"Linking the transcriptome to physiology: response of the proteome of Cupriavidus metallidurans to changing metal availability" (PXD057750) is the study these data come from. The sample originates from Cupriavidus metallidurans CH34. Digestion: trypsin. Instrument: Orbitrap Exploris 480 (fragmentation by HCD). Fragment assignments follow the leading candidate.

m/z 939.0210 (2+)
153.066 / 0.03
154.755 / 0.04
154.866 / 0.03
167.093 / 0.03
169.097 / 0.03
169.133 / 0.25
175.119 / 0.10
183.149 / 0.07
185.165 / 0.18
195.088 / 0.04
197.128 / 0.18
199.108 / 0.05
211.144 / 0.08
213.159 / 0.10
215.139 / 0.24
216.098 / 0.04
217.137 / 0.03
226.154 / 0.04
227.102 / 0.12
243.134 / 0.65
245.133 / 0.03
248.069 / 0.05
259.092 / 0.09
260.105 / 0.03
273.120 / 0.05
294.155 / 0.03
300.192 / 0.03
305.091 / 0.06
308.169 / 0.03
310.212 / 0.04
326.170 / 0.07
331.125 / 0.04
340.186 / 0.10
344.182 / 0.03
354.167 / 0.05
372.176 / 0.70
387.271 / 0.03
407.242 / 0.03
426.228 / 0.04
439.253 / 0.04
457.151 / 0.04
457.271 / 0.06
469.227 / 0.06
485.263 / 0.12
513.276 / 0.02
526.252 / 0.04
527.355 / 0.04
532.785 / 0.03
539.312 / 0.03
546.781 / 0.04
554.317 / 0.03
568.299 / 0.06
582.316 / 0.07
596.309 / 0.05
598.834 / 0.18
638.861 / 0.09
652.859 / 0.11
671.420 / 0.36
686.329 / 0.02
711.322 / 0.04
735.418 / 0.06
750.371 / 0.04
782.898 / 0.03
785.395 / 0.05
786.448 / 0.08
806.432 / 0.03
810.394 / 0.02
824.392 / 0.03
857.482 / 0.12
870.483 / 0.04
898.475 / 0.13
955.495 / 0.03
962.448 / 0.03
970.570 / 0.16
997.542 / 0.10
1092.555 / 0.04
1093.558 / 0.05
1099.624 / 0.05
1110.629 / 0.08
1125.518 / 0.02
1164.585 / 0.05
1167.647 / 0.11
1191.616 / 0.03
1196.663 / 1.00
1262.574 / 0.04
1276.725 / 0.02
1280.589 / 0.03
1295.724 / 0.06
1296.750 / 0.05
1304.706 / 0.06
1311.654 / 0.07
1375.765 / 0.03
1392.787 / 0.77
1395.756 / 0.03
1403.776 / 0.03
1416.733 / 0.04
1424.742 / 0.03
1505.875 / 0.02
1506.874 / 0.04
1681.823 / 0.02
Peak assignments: {"1196.66": "y11+", "1392.79": "y13+", "372.18": "b3+", "243.13": "b2+", "671.42": "y6+", "169.13": "int. PV-CO", "215.14": "a2+", "598.83": "y11++", "197.13": "int. PV", "185.17": "int. VL-CO", "970.57": "y9+", "227.10": "int. PE", "857.48": "y8+", "485.26": "b4+", "213.16": "int. VL", "340.19": "int. ELP", "175.12": "y1+", "259.09": "int. EE", "786.45": "y7+", "211.14": "int. LP", "582.32": "b5+", "183.15": "int. LP-CO", "326.17": "int. VPE", "1295.72": "y12+", "469.23": "int. EELP", "1099.62": "y10+", "199.11": "int. PE-CO", "354.17": "b3-H2O+", "439.25": "int. ELPV", "310.21": "int. LPV", "526.25": "int. PELAD", "1506.87": "y14+ M+1", "1375.77": "y13-NH3+", "554.32": "a5+", "387.27": "y3+", "344.18": "a3+", "1505.88": "y14+"}
Leading candidate: IEELPVPELADGQVLVR
How sure: high
Runners-up: nothing close
PTMs: none
Elemental formula: C84H141N21O27
Bond coverage: 12 of 16
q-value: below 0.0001
Species: Cupriavidus metallidurans
Measured neutral mass: 1876.027 Da